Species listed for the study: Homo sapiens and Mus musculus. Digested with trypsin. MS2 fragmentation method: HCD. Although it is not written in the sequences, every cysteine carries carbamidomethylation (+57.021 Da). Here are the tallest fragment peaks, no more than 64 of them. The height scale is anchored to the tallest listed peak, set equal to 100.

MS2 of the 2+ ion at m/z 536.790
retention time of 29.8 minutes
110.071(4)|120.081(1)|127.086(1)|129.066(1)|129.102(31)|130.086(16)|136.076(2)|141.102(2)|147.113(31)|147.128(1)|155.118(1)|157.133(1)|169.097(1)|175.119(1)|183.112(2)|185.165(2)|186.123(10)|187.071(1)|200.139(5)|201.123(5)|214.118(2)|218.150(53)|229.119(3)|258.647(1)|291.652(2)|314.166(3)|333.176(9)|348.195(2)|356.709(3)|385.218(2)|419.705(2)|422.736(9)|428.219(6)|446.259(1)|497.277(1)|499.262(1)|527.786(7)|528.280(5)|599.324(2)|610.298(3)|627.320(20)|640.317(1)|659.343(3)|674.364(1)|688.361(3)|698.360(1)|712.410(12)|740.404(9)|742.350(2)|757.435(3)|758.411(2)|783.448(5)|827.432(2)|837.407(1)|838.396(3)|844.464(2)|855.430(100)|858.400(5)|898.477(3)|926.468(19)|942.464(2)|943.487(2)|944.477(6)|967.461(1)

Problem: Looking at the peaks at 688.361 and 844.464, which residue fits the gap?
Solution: The gap amounts to 156.103; the matching residue is arginine (R) at residue mass 156.101.

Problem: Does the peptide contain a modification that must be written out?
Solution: No.

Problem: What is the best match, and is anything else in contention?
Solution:
- LDRGGQIDAK [99%]

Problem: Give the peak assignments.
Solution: 129.102 y(1)-H2O, 130.086 y(1)-NH3, 147.113 y(1), 187.071 internal DA, 200.139 y(2)-H2O, 201.123 a(2), 218.150 y(2), 229.119 b(2), 314.166 b(6)++, 333.176 y(3), 385.218 b(3), 419.705 b(8)-NH3++, 422.736 y(8)++, 428.219 b(8)++, 446.259 y(4), 499.262 b(5), 527.786 prec-H2O++, 528.280 prec-NH3++, 599.324 a(6), 610.298 b(6)-NH3, 627.320 b(6), 688.361 y(7), 712.410 a(7), 740.404 b(7), 827.432 y(8)-NH3, 838.396 b(8)-NH3, 844.464 y(8), 855.430 b(8), 898.477 a(9), 926.468 b(9), 942.464 y(9)-NH3

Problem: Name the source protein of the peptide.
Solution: Ankyrin-2 (ANK2, Q01484, Homo sapiens), residues 286 to 295; it is shared, with other genes numbering 1.

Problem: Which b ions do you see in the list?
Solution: b2, b3, b5, b6, b7, b8 and b9.

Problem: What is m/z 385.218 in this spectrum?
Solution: m/z 385.218 is assigned as b(3), that is, the first 3 residues (LDR), charge 1+.